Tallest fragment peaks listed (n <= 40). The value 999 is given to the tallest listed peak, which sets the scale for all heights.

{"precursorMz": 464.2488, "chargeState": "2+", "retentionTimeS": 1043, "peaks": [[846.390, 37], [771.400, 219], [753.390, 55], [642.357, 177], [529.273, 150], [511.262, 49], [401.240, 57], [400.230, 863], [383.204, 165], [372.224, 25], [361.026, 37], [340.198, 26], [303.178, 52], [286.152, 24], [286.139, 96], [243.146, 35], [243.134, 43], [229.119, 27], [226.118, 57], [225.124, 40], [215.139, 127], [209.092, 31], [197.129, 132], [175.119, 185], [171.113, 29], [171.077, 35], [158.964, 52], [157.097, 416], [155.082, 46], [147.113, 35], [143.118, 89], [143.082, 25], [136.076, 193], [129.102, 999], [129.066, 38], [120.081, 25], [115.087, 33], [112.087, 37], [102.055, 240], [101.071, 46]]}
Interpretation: GVELEPGAR
Certainty: 0.99
Modified residues: none
Elemental formula: C39H66N12O14
Calculated mass: 926.4821 Da
Precursor error: +1.0 ppm
Explained intensity: 81%
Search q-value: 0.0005
Protein: Collagen alpha-1(XVIII) chain (COL18A1, F6XNR9)
Species: Equus caballus
Neutral mass: 926.483 Da
Stretches of unproven order: G1-V2, G7-A8
Explained peaks: 101.071 int(GA-CO) | 102.055 immonium E | 112.087 immonium R-NH3 | 129.066 int(GA) | 129.102 a2 | 155.082 int(PG) | 157.097 b2 | 175.119 y1 | 215.139 int(EL-CO) | 225.124 int(EL-H2O) | 226.118 int(PGA) | 229.119 int(VE) | 243.134 int(EL) | 286.139 b3 | 286.152 y3-NH3 | 303.178 y3 | 383.204 y4-NH3 | 400.230 y4 | 511.262 y5-H2O | 529.273 y5 | 642.357 y6 | 771.400 y7

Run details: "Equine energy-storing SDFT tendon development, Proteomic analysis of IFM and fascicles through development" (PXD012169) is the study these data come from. Sample source (organism): Equus caballus. The sample: material: superficial digital flexor tendon interfascicular matrix; time: foetus (6-9 months gestation). Cleaved with trypsin. Data were collected on Q Exactive.